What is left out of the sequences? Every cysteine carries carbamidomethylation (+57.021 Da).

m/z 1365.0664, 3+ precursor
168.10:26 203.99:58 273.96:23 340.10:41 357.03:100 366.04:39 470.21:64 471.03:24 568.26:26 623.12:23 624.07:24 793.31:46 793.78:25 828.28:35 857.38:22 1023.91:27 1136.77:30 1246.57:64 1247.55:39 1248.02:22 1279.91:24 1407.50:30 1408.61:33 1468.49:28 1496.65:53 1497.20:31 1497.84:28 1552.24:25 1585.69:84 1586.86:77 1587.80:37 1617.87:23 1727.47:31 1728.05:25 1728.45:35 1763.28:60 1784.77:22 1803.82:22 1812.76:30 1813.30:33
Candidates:
- NNQLVAGYLQGPNVNLEEKIDVVPIEPHALFLGIHGGK - 0.90
Mods: none; Molecular formula: C186H294N50O54; Calculated mass: 4092.1796 Da; Mass error: -0.6 ppm; Bond coverage: 10 of 37; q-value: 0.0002; Neutral mass: 4092.177 Da; Order taken from the database: N1-Q3, V5-A6, G7-Y8, L9-Q10, G11-V23, P24-E26, P27-L30, F31-L32, G33-G36, G37-K38
Peak assignments: 357.03 = b3, 1585.69 = y15, 1586.86 = y15 iso1, 470.21 = b4, 1246.57 = y12, 1763.28 = b32++ or y33++, 203.99 = y2, 1496.65 = y28++, 793.31 = y15++, 1247.55 = y12 iso1, 828.28 = y8, 1727.47 = y32++, 1812.76 = y34++, 1468.49 = b14 or y27++, 568.26 = y6, 1552.24 = y29-NH3++ or y29-H2O++, 471.03 = b4 iso1, 624.07 = y12++, 1617.87 = y30++, 623.12 = b6-NH3, 1803.82 = y34-NH3++ or y34-H2O++

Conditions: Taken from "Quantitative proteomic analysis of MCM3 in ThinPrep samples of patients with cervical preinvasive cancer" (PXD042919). The origin of the sample is Homo sapiens. Conditions of this sample: material: cervical cytology cells (ThinPrep liquid-based sample); method: Orbitrap Fusion Lumos, DDA. Enzymatic digestion was performed using trypsin. Low-resolution MS/MS; allow 0.5 m/z on fragment masses.